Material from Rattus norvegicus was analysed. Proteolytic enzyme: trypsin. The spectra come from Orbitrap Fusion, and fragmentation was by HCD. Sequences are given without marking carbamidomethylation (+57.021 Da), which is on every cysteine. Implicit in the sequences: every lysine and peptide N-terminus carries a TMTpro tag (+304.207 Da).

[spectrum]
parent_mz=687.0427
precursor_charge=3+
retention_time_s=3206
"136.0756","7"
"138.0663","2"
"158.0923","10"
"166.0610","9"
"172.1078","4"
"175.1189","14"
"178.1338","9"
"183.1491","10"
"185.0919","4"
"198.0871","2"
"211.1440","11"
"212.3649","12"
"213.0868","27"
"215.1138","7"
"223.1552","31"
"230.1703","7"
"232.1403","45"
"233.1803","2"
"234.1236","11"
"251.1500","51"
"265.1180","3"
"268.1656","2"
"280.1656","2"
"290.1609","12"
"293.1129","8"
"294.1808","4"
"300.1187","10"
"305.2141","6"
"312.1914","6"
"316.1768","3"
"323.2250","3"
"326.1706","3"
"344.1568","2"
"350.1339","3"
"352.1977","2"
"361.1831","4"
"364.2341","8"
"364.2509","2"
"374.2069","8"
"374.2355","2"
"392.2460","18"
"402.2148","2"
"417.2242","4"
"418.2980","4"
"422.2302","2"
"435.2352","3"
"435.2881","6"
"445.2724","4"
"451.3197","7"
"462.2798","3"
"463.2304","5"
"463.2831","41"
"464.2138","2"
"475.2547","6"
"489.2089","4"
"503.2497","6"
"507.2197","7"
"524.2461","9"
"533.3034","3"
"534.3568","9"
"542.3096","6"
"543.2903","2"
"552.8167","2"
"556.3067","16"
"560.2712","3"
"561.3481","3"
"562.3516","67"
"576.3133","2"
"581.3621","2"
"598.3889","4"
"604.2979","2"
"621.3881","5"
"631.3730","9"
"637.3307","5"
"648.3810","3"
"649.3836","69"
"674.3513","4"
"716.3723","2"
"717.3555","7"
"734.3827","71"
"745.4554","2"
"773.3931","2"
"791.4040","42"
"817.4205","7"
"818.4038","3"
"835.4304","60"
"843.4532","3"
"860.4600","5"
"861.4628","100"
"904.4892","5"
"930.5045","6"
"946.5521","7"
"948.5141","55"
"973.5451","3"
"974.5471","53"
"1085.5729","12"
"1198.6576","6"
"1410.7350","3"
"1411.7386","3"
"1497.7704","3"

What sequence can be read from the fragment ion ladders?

The uncharged mass of the precursor at m/z 687.0427 (3+) is 2058.106 Da.

From the C-terminus, the y series, with water plus one proton (19.018) as its origin:
y1 175.1189: +156.1011 = R
y2 232.1403: +57.0214 = G
y3 361.1831: +129.0428 = E
y4 524.2461: +163.0630 = Y
y5 637.3307: +113.0846 = L/I
y6 734.3827: +97.0520 = P
y7 835.4304: +101.0477 = T
y8 948.5141: +113.0837 = L/I
y9 1085.5729: +137.0588 = H
y10 1198.6576: +113.0847 = L/I
y12 1410.7350: +212.0774 = possibly D + P
y13 1497.7704: +87.0354 = S
What remains between the final y ion and the whole peptide (MH+)? 561.34 = possibly A + W, or R + T, after taking off the terminal +304.21

Series: b; read from: N-terminus; start: a proton (1.007):
b1 392.2460: +391.2387 = S with the terminal +304.21
b2 463.2831: +71.0371 = A
b3 562.3516: +99.0685 = V
b4 649.3836: +87.0320 = S
b6 861.4628: +212.0792 = possibly D + P
b7 974.5471: +113.0843 = L/I

Together the steps give SAVS<212.0792>LHLTPLYEGR, with each open stretch written as its mass. Any L could be I.

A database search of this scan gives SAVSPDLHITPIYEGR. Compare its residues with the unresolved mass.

212.0792: PD, 212.080 by calculation
Total: 2058.107 Da calculated, 2058.106 Da from the precursor.

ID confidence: secure, 99%
What each peak is: 136.0756 [immonium Y], 158.0923 [y1-NH3], 175.1189 [y1], 183.1491 [internal PI-CO], 185.0919 [internal SP], 211.1440 [internal PI], 213.0868 [internal PD], 215.1138 [y2-NH3], 223.1552 [internal LH-CO], 232.1403 [y2], 251.1500 [internal LH], 265.1180 [internal YE-CO], 293.1129 [internal YE], 294.1808 [internal ITP-H2O], 300.1187 [internal SPD], 305.2141 [whole tag], 312.1914 [internal ITP], 326.1706 [internal PDL], 344.1568 [y3-NH3], 350.1339 [internal YEG], 352.1977 [internal HIT], 361.1831 [y3], 364.2341 [internal LHI], 364.2509 [a1], 374.2069 [internal PIY], 392.2460 [b1], 435.2881 [a2], 445.2724 [b2-H2O], 463.2304 [internal PDLH], 463.2831 [b2], 475.2547 [internal TPIY], 503.2497 [internal PIYE], 507.2197 [y4-NH3], 524.2461 [y4], 534.3568 [a3], 543.2903 [y9++], 556.3067 [b8++], 560.2712 [internal PIYEG], 562.3516 [b3], 576.3133 [internal PDLHI], 621.3881 [a4], 631.3730 [b4-H2O], 637.3307 [y5], 649.3836 [b4], 716.3723 [y6-H2O], 717.3555 [y6-NH3], 734.3827 [y6], 817.4205 [y7-H2O], 818.4038 [y7-NH3], 835.4304 [y7], 843.4532 [b6-H2O], 861.4628 [b6], 930.5045 [y8-H2O], 946.5521 [a7], 948.5141 [y8], 974.5471 [b7], 1085.5729 [y9], 1198.6576 [y10], 1410.7350 [y12], 1411.7386 [y12 M+1], 1497.7704 [y13]